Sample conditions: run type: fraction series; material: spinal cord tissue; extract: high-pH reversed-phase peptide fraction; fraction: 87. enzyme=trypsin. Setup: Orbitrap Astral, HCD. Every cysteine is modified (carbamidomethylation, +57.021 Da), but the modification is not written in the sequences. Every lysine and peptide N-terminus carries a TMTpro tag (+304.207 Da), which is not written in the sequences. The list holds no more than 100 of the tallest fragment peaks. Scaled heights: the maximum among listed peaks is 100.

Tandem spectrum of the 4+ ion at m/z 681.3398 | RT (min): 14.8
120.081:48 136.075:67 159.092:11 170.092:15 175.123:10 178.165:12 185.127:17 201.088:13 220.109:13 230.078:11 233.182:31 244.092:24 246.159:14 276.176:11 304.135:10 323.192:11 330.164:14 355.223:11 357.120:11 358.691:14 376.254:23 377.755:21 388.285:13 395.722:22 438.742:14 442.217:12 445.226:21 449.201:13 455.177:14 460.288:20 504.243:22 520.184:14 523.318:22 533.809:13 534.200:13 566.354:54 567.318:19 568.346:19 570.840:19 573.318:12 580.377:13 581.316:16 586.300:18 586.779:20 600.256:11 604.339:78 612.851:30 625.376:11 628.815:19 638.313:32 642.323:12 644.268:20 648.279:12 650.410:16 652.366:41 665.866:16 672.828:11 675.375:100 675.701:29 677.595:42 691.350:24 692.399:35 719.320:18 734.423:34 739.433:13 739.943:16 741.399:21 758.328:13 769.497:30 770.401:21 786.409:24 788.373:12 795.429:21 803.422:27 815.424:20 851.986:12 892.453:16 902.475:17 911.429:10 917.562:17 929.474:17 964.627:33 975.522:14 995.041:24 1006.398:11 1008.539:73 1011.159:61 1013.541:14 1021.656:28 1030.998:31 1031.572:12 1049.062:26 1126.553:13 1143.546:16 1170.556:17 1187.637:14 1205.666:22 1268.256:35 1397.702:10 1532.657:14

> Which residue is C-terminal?
Arginine [R].

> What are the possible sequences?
{"AFEYNMQIFNELDQAGSTLAR": "99%"}

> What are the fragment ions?
y2 246.159
y4 460.288
y6 604.339
y7 675.375
y8 803.422
b1 376.254
b2 523.318
b3 652.366
b4 815.424
b5 929.474
y8-NH3 786.409
y10-H2O 1013.541
y11-NH3 1143.546
y12-H2O++ 628.815
b7-H2O 1170.556
IFNE internal 504.243
immonium F 120.081
immonium Y 136.075

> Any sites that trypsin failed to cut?
It has none.

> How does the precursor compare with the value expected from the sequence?
The mass error is -3.4 ppm, as the calculated m/z is 681.3421.